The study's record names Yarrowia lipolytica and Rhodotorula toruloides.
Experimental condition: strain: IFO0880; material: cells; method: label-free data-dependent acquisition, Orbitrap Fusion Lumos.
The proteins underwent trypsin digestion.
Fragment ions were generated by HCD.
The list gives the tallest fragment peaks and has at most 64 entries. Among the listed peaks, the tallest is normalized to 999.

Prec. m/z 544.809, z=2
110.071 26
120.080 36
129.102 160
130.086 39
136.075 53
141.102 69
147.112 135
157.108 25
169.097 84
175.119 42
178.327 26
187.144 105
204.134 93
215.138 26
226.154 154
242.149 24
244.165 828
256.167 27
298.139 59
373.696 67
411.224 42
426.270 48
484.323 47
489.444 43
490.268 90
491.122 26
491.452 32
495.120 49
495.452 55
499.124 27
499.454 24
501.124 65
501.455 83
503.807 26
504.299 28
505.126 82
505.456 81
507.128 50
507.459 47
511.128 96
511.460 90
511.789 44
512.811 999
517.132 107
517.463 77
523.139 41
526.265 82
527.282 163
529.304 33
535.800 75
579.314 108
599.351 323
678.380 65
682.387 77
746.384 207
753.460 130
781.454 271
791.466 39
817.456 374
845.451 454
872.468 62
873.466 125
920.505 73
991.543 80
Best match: RTLIDM(+15.99)VPK
Estimated confidence: secure, 99%
PTMs: oxidation on M6; Bonds covered: 5 of 8; Neutral mass: 1087.603 Da; Residues whose order the peaks leave open: R1-I4
Fragment ions: y1 = 147.11, y2 = 244.17, y4 = 490.27, b4 = 484.32, b5 = 599.35, b6 = 746.38, b6^2 = 373.70, b7 = 845.45, y1-H2O = 129.10, y1-NH3 = 130.09, y2-H2O = 226.15, y4-CH4SO = 426.27, b6-CH4SO = 682.39, b7-CH4SO = 781.45, a7 = 817.46, precursor-CH4SO^2 = 512.81, precursor-H2O^2 = 535.80